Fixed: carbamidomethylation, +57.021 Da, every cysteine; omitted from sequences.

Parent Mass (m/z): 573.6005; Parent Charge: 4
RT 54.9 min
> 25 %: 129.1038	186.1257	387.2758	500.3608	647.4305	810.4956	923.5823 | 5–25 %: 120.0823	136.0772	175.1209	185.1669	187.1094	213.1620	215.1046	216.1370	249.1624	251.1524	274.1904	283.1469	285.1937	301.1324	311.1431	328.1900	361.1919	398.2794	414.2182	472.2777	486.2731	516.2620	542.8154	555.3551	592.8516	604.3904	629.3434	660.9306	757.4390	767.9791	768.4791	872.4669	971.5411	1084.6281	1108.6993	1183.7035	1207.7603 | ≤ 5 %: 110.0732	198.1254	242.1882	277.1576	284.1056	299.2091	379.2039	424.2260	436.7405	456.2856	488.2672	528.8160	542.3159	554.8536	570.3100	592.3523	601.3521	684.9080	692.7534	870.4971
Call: SKYHLKDVIVGKIYFLLVR
Match confidence: secure, 98%
Modified residues: none
Molecular formula: C111H179N27O25
Order not fixed by the main ion series: S1-K2, G11-K12
Assignments:
175.12: y1
274.19: y2
387.28: y3
500.36: y4
647.43: y5
810.50: y6
923.58: y7
1108.70: y9
554.85: y9^2
1207.76: y10
604.39: y10^2
660.93: y11^2
767.98: y13^2
692.75: y17^3
216.14: b2
379.20: b3
516.26: b4
629.34: b5
757.44: b6
872.47: b7
436.74: b7^2
971.54: b8
486.27: b8^2
1084.63: b9
542.82: b9^2
1183.70: b10
592.35: b10^2
684.91: b12^2
198.13: b2-H2O
361.19: b3-H2O
488.27: a4
601.35: a5
185.17: internal-VI-CO
186.13: internal-GK
187.11: internal-DV-CO
213.16: internal-VI
215.10: internal-DV
242.19: internal-LK
249.16: internal-IY-CO
251.15: internal-HL
277.16: internal-IY
283.15: internal-YF-CO
285.19: internal-VGK
299.21: internal-GKI
301.13: internal-YH
311.14: internal-YF
328.19: internal-DVI
398.28: internal-IVGK
414.22: internal-YHL
424.23: internal-IYF
456.29: internal-LKDV
542.32: internal-KYHL
110.07: H immonium
120.08: F immonium
136.08: Y immonium
592.85: b10^2 M+1
768.48: y13^2 M+1

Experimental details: Sample organism: Homo sapiens. Proteolytic enzyme: trypsin. Fragmentation method: HCD.